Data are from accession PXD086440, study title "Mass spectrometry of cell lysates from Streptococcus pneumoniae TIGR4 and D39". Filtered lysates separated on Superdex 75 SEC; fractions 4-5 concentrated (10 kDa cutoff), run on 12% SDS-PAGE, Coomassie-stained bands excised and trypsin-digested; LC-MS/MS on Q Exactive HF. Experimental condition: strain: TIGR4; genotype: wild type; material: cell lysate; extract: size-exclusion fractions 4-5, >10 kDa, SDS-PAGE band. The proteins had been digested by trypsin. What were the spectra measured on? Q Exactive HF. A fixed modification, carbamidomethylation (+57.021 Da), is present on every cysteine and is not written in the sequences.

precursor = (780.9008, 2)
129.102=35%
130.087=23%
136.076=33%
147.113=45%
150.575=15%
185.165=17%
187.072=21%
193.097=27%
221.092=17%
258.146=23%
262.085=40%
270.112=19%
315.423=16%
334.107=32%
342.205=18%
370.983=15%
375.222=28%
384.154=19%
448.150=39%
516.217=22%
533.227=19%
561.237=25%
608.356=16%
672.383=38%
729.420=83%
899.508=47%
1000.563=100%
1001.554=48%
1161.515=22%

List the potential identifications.
DAM[+15.9949]NITGLGPSIVEK [99%]

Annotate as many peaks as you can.
1000.563 y10, 729.420 y7, 899.508 y9, 147.113 y1, 262.085 int. M[+15.9949]N, 448.150 b4, 672.383 y6, 129.102 y1-H2O, 334.107 b3, 375.222 y3, 561.237 b5, 258.146 y2-H2O, 130.087 y1-NH3, 187.072 b2, 384.154 b4-CH4SO, 342.205 int. IVE

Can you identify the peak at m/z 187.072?
m/z: 187.072 | Ion: b2 | Description: the first 2 residues (DA), charge 1+

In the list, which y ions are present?
y1, y3, y6, y7, y9 and y10.

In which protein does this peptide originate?
DNA ligase (ligA, Q04KH2, Streptococcus pneumoniae), residues 433 to 447.

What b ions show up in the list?
b2, b3, b4 and b5.